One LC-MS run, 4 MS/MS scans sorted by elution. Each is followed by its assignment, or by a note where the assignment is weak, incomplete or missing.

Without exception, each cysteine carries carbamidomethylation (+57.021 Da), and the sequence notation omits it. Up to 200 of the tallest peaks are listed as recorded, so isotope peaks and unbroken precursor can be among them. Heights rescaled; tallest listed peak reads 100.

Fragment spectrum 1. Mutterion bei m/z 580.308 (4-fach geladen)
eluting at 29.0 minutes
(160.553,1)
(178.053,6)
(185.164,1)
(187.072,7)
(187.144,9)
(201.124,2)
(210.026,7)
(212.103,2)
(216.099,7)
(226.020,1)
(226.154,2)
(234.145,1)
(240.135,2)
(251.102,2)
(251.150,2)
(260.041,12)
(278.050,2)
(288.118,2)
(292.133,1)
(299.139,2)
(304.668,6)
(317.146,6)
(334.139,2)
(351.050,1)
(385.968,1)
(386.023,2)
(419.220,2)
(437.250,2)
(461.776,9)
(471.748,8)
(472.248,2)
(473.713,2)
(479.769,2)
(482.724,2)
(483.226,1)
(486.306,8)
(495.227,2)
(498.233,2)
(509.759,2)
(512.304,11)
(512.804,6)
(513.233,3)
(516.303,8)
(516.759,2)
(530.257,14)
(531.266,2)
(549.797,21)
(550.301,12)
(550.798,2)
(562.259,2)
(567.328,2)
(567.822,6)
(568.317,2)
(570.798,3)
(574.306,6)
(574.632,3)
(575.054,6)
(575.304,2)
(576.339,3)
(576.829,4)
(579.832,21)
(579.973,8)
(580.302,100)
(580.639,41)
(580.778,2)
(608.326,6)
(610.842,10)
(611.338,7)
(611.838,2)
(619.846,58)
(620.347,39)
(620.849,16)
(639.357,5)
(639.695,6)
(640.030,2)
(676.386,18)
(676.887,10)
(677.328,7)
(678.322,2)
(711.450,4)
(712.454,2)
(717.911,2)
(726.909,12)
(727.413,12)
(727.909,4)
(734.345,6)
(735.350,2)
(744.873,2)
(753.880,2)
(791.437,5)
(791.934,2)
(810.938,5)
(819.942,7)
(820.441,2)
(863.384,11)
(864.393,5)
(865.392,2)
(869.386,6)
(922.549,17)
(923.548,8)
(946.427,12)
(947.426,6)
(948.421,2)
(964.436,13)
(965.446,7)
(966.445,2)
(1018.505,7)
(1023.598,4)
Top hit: KEGSQFGETISQTPNPKPNKK selected as M+3 - very strong, 99%
Elemental formula: C100H163N29O34 | Backbone bonds with an ion: 11 of 20 | Protein: Zinc finger protein 709 (ZNF709, Q8N972) | Residues: 74-94
Peak assignments: 187.072 is int(EG), 201.124 is int(IS), 212.103 is int(PN), 216.099 is int(SQ), 226.154 is int(PK), 240.135 is b2-H2O, 288.118 is int(GET), 317.146 is int(SQT), 334.139 is int(FGE), 437.250 is int(PNPK), 461.776 is y8²⁺, 473.713 is b9-H2O²⁺, 482.724 is b9²⁺, 483.226 is b9²⁺+i, 486.306 is y4, 512.304 is y9²⁺, 512.804 is y9²⁺+i, 513.233 is b5-NH3, 530.257 is b5, 567.328 is y10-H2O²⁺, 567.822 is y10-NH3²⁺, 575.054 is prec-H2O⁴⁺, 575.304 is prec-H2O⁴⁺+i, 576.339 is y10²⁺, 610.842 is y11-H2O²⁺, 611.338 is y11-H2O²⁺+i, 611.838 is y11-H2O²⁺+2i, 619.846 is y11²⁺, 620.347 is y11²⁺+i, 620.849 is y11²⁺+2i, 676.386 is y12²⁺, 676.887 is y12²⁺+i, 677.328 is b6, 711.450 is y6, 712.454 is y6+i, 717.911 is y13-H2O²⁺, 726.909 is y13²⁺, 727.413 is y13²⁺+i, 727.909 is y13²⁺+2i, 734.345 is b7, 735.350 is b7+i, 791.437 is y14²⁺, 791.934 is y14²⁺+i, 810.938 is y15-H2O²⁺, 819.942 is y15²⁺, 820.441 is y15²⁺+i, 863.384 is b8, 864.393 is b8+i, 865.392 is b8+2i, 922.549 is y8, 923.548 is y8+i, 946.427 is b9-H2O, 947.426 is b9-H2O+i, 964.436 is b9, 965.446 is b9+i, 966.445 is b9+2i, 1023.598 is y9

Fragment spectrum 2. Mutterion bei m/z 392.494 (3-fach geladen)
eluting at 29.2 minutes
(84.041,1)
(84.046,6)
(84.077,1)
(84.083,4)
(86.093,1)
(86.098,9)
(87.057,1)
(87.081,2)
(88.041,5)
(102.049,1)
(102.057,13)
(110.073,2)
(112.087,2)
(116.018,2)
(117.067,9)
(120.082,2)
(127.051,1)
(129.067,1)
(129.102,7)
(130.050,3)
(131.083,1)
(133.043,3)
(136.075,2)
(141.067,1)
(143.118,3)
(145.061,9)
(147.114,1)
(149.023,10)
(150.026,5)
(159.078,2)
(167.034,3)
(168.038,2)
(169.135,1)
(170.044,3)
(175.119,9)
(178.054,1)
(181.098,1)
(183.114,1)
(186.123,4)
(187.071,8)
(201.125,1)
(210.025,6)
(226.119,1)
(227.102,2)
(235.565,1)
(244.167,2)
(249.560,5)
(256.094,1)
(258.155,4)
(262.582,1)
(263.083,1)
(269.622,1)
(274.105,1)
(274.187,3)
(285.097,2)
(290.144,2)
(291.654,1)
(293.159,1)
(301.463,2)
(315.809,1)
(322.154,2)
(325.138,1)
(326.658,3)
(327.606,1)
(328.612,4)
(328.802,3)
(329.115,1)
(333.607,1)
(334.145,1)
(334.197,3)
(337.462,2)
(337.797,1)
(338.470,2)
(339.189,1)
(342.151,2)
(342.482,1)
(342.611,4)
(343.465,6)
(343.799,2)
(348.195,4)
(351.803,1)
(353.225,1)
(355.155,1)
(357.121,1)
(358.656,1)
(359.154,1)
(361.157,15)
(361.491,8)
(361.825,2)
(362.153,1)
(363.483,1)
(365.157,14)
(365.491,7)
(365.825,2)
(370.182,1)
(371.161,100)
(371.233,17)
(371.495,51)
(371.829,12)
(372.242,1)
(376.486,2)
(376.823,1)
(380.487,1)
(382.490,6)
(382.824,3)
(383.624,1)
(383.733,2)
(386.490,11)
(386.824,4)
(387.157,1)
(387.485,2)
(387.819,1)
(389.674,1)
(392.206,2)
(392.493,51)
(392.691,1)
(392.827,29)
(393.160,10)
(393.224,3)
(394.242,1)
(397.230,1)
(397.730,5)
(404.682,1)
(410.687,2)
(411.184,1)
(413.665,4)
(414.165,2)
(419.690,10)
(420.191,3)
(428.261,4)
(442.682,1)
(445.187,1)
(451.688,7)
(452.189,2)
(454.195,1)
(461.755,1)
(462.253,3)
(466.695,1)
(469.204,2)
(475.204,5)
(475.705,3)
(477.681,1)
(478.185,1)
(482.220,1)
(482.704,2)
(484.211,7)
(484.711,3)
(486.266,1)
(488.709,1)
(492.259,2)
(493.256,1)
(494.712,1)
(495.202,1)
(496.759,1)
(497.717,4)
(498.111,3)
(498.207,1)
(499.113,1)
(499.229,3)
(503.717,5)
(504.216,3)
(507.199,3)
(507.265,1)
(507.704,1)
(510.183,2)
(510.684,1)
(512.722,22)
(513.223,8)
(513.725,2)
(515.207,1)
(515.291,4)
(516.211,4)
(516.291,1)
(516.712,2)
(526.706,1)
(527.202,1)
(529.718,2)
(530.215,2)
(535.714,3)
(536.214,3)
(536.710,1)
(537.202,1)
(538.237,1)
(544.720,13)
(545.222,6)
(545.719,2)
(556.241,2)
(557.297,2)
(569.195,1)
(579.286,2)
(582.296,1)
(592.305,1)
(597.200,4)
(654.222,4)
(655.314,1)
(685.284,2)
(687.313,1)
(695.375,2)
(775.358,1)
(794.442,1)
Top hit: SGEGEVSGLM[+15.9949]R, carrying a calcium ion in place of two protons (+37.947 Da) at an undetermined site - moderate, 75%
Peak assignments: 86.098 is imm. L/I, 112.087 is imm. R-NH3, 117.067 is a2, 127.051 is b2-H2O, 145.061 is b2, 175.119 is y1, 256.094 is b3-H2O, 258.155 is y2-CH4SO, 274.105 is b3, 301.463 is y8³⁺, 322.154 is y2, 363.483 is y10³⁺, 371.161 is prec-CH4SO³⁺, 371.495 is prec-CH4SO³⁺+i, 371.829 is prec-CH4SO³⁺+2i, 386.490 is prec-H2O³⁺, 386.824 is prec-H2O³⁺+i, 387.157 is prec-H2O³⁺+2i, 392.493 is prec³⁺, 392.827 is prec³⁺+i, 393.160 is prec³⁺+2i, 419.690 is y8-CH4SO²⁺, 420.191 is y8-CH4SO²⁺+i, 428.261 is y4-CH4SO, 442.682 is y8-H2O²⁺, 451.688 is y8²⁺, 452.189 is y8²⁺+i, 484.211 is y9-CH4SO²⁺, 484.711 is y9-CH4SO²⁺+i, 492.259 is y4, 498.111 is b5, 499.113 is b5+i, 512.722 is y10-CH4SO²⁺, 513.223 is y10-CH4SO²⁺+i, 513.725 is y10-CH4SO²⁺+2i, 515.291 is y5-CH4SO, 516.211 is y9²⁺, 516.291 is y5-CH4SO+i, 516.712 is y9²⁺+i, 535.714 is y10-H2O²⁺, 536.214 is y10-H2O²⁺+i, 536.710 is y10-H2O²⁺+2i, 544.720 is y10²⁺, 545.222 is y10²⁺+i, 545.719 is y10²⁺+2i, 579.286 is y5

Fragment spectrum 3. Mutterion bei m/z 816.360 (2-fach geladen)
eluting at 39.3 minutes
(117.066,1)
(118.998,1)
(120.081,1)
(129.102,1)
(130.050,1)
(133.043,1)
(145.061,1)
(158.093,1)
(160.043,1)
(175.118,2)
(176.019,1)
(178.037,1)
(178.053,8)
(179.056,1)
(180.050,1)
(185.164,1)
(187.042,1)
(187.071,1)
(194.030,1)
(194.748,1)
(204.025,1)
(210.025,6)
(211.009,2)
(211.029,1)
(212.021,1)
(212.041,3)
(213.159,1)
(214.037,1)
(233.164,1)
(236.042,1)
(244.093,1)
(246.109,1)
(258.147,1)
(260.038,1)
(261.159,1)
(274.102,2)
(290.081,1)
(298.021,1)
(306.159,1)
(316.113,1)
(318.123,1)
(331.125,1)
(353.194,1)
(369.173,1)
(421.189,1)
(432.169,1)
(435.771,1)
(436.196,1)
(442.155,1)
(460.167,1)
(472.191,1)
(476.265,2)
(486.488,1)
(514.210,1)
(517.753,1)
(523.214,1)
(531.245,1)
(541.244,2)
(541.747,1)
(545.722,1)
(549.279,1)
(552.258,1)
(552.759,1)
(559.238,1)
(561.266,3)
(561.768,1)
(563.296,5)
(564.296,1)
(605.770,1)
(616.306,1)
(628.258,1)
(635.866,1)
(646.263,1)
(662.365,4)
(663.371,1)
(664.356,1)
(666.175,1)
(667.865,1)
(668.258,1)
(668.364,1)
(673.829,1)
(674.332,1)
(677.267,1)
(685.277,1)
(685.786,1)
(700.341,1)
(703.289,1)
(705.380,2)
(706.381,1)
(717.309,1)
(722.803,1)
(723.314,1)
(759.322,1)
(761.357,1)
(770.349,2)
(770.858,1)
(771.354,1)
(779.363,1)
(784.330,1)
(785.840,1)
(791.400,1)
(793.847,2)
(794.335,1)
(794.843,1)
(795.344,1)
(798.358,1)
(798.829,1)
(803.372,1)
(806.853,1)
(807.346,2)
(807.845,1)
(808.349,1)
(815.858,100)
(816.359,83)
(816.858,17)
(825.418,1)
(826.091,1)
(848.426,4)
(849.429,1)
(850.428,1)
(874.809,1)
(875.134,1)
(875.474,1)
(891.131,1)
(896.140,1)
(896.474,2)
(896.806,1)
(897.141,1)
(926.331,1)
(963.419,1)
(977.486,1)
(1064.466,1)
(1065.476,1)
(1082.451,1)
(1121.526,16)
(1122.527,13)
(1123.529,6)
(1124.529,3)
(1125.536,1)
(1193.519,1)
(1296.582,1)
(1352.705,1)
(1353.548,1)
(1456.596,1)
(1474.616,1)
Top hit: LFCETCDRLTCR selected as M+1 - strong, 90%
Elemental formula: C65H107N21O22S3 | Backbone bonds with an ion: 9 of 11 | Protein: E3 ubiquitin-protein ligase TRIM33 (TRIM33, Q9UPN9) | Residues: 286-297
Peak assignments: 120.081 is imm. F, 133.043 is imm. C(cam), 158.093 is y1-NH3, 175.118 is y1, 233.164 is a2, 261.159 is b2, 318.123 is y2-NH3, 421.189 is b3, 436.196 is y3, 541.244 is y8²⁺, 541.747 is y8²⁺+i, 549.279 is y4, 605.770 is y9²⁺, 677.267 is y10-NH3²⁺, 685.786 is y10²⁺, 705.380 is y5, 706.381 is y5+i, 759.322 is y11²⁺, 803.372 is y6-NH3, 806.853 is prec-H2O²⁺, 807.346 is prec-NH3²⁺, 807.845 is prec-NH3²⁺+i, 808.349 is prec-NH3²⁺+2i, 815.858 is prec²⁺, 816.359 is prec²⁺+i, 816.858 is prec²⁺+2i, 926.331 is b7, 963.419 is y7-NH3, 1064.466 is y8-NH3, 1065.476 is y8-NH3+i, 1082.451 is b8, 1193.519 is y9-NH3, 1296.582 is b10, 1353.548 is y10-NH3, 1456.596 is b11

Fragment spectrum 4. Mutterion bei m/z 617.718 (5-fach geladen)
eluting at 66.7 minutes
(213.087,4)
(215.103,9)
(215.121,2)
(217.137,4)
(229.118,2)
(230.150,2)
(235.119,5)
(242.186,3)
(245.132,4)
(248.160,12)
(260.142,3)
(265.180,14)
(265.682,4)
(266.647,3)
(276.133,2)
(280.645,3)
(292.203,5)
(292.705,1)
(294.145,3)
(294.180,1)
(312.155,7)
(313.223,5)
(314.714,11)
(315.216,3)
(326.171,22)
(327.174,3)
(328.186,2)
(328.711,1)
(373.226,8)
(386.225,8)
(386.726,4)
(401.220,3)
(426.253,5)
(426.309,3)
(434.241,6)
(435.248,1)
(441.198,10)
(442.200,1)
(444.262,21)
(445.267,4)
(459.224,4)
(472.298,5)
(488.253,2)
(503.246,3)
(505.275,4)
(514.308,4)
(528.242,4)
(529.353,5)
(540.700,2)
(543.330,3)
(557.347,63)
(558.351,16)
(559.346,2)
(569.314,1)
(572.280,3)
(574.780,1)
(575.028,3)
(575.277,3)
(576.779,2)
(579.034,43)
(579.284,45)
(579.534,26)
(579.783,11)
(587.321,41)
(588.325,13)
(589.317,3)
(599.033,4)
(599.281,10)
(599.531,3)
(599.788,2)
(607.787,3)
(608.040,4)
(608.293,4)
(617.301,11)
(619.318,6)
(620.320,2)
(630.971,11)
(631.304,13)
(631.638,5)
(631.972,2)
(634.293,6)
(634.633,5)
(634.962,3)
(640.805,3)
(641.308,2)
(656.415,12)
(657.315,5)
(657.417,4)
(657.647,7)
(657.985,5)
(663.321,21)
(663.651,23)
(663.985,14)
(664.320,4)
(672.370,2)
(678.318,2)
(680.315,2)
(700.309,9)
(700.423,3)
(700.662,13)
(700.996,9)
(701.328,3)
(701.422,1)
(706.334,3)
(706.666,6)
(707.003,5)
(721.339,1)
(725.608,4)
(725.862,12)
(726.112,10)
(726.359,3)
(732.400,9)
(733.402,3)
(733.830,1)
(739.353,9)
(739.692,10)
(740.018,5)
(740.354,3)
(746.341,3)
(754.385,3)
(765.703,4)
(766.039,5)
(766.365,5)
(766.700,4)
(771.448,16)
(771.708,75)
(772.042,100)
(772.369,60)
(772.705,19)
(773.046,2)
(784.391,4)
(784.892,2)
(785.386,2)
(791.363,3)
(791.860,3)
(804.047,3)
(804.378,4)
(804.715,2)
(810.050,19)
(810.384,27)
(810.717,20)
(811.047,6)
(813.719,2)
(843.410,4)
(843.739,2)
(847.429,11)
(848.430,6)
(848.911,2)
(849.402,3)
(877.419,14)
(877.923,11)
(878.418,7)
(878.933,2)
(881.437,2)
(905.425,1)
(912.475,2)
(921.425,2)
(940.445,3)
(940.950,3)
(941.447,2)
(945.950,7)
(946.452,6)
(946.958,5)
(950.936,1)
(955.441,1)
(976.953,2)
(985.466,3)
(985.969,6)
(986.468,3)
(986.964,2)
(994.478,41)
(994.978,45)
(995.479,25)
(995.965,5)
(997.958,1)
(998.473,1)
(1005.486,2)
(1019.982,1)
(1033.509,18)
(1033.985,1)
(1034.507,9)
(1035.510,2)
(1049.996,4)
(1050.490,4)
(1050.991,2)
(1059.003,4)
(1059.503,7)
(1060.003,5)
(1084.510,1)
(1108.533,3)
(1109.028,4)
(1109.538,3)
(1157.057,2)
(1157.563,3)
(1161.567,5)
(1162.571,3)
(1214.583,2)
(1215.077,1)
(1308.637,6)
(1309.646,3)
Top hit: ALKMIVDPVEPHGEMKFQWDLNAWTK selected as M+1 - very strong, 99%
Elemental formula: C142H215N35O38S2 | Backbone bonds with an ion: 21 of 25 | Protein: Transcription intermediary factor 1-beta (TRIM28, Q13263) | Residues: 375-400
Peak assignments: 213.087 is int(DP), 215.103 is int(VD), 217.137 is int(MI-CO), 229.118 is int(VE), 230.150 is y2-H2O, 235.119 is int(PH), 242.186 is int(LK), 245.132 is int(MI), 248.160 is y2, 260.142 is int(KM), 276.133 is int(FQ), 312.155 is int(VDP), 313.223 is b3, 326.171 is int(PVE), 327.174 is int(PVE)+i, 328.186 is int(IVD), 328.711 is b6²⁺, 373.226 is int(LKM), 386.225 is b7²⁺, 386.726 is b7²⁺+i, 426.253 is b4-H2O, 434.241 is y3, 435.248 is y3+i, 441.198 is int(DPVE), 442.200 is int(DPVE)+i, 444.262 is b4, 445.267 is b4+i, 459.224 is int(MIVD), 472.298 is int(KMIV), 488.253 is y4-NH3, 505.275 is y4, 529.353 is a5, 557.347 is b5, 558.351 is b5+i, 572.280 is y9-H2O²⁺, 617.301 is int(PVEPHG), 619.318 is y5, 620.320 is y5+i, 630.971 is y15³⁺, 631.304 is y15³⁺+i, 631.638 is y15³⁺+2i, 631.972 is y15³⁺+3i, 656.415 is b6, 657.417 is b6+i, 663.321 is y16³⁺, 663.651 is y16³⁺+i, 663.985 is y16³⁺+2i, 664.320 is y16³⁺+3i, 680.315 is int(PHGEMK), 706.334 is y17³⁺, 706.666 is y17³⁺+i, 707.003 is y17³⁺+2i, 732.400 is y6, 733.402 is y6+i, 739.353 is y18³⁺, 739.692 is y18³⁺+i, 771.448 is b7, 771.708 is y19³⁺, 772.042 is y19³⁺+i, 772.369 is y19³⁺+2i, 772.705 is y19³⁺+3i, 784.391 is y12²⁺, 784.892 is y12²⁺+i, 810.050 is y20³⁺, 810.384 is y20³⁺+i, 810.717 is y20³⁺+2i, 811.047 is y20³⁺+3i, 847.429 is y7, 848.430 is y7+i, 848.911 is y13²⁺, 877.419 is y14²⁺, 877.923 is y14²⁺+i, 878.418 is y14²⁺+2i, 945.950 is y15²⁺, 946.452 is y15²⁺+i, 946.958 is y15²⁺+2i, 985.466 is y16-H2O²⁺, 985.969 is y16-NH3²⁺, 986.468 is y16-NH3²⁺+i, 986.964 is y16-NH3²⁺+2i, 994.478 is y16²⁺, 994.978 is y16²⁺+i, 995.479 is y16²⁺+2i, 1033.509 is y8, 1034.507 is y8+i, 1035.510 is y8+2i, 1049.996 is y17-H2O²⁺, 1050.490 is y17-H2O²⁺+i, 1050.991 is y17-H2O²⁺+2i, 1059.003 is y17²⁺, 1059.503 is y17²⁺+i, 1060.003 is y17²⁺+2i, 1108.533 is y18²⁺, 1109.028 is y18²⁺+i, 1109.538 is y18²⁺+2i, 1157.057 is y19²⁺, 1157.563 is y19²⁺+i, 1161.567 is y9, 1162.571 is y9+i, 1308.637 is y10, 1309.646 is y10+i

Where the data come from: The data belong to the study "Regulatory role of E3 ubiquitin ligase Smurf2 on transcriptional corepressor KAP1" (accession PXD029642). Sample species: Homo sapiens. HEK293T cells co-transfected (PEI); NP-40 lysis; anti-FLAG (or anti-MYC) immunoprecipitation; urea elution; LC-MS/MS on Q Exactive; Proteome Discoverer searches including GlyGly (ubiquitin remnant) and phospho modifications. Recorded for this sample: strain: HEK293T; material: cells; genotype: FLAG-KAP1 overexpression. Proteins were subjected to digestion with trypsin. Mass spectrometer: Q Exactive. Fragmentation method: HCD.